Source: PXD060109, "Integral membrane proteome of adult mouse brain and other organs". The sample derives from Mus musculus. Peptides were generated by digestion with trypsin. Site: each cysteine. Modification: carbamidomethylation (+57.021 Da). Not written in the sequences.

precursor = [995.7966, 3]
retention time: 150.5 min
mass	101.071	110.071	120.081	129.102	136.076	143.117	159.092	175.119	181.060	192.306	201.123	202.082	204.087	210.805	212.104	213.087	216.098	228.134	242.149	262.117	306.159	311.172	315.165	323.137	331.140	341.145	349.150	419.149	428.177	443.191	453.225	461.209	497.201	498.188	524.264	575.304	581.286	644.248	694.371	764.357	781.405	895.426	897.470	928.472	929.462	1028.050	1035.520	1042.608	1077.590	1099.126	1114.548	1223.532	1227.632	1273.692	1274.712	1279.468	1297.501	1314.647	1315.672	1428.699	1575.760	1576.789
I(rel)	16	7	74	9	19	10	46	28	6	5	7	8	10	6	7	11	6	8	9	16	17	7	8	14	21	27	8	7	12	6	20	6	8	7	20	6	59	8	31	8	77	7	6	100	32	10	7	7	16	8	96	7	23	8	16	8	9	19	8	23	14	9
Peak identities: 175.12 [y1+], 306.16 [y2+], 453.23 [y3+], 524.26 [y4+], 581.29 [y5+], 694.37 [y6+], 781.41 [y7+], 928.47 [y8+], 1114.55 [y9+], 1227.63 [y10+], 1314.65 [y11+], 1428.70 [y12+], 1575.76 [y13+], 1297.50 [b12+], 213.09 [b2-H2O+], 341.15 [b3-H2O+], 428.18 [b4-H2O+], 644.25 [b6-H2O+], 201.12 [internal SL], 202.08 [internal NS], 216.10 [internal QS], 242.15 [internal LGA], 262.12 [internal FN], 315.17 [internal NSL], 331.14 [internal FNS-H2O], 349.15 [internal FNS], 101.07 [imm Q], 120.08 [imm F], 159.09 [imm W]
Peptide candidates: {"ETQSSESTNEFGIFNSLWFSLGAFMR": "near certain, 99%"}
Molecular formula: C134H193N33O43S
Calculated mass: 2984.3651 Da
Error: +1.0 ppm
Bonds covered: 14 of 25
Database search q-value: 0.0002
From protein: Glutamate receptor (Gria2, Q4LG64)
Precursor neutral mass: 2984.368 Da
Stretches of unproven order: E1-G12